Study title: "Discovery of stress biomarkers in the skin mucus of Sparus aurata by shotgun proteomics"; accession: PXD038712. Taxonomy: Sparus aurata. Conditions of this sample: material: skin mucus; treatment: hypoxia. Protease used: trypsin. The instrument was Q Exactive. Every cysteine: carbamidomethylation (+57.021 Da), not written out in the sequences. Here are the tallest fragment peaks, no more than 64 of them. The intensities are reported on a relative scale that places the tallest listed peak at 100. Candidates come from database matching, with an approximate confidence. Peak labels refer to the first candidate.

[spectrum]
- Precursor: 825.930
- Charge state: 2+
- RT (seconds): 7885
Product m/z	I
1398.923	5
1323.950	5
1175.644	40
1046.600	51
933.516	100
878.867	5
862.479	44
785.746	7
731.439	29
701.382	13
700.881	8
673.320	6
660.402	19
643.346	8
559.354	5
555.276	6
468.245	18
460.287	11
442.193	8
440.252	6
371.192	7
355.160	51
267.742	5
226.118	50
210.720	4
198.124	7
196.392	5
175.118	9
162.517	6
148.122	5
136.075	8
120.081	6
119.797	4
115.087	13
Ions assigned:
175.118	y1
460.287	y4
559.354	y5
660.402	y6
731.439	y7
862.479	y8
933.516	y9
1046.600	y10
1175.644	y11
700.881	y13^2+
643.346	y12-18^2+
198.124	internal-PQ-28
226.118	internal-PQ
355.160	internal-PQE
371.192	internal-QEI
442.193	internal-SPQE
468.245	internal-PQEI
136.075	Imm-Y
Putative peptide: YSPQEIAMATVTALR
Assignment confidence: 99%
Theoretical neutral mass: 1649.8447 Da | Bond coverage: 10 of 14 | From protein: Fructose-bisphosphate aldolase (ALDOA, A0A671VEZ0) | Protein positions: 244-258 | Measured neutral mass: 1649.845 Da | Order not fixed by the main ion series: Y1-S2, P3-Q4, T12-L14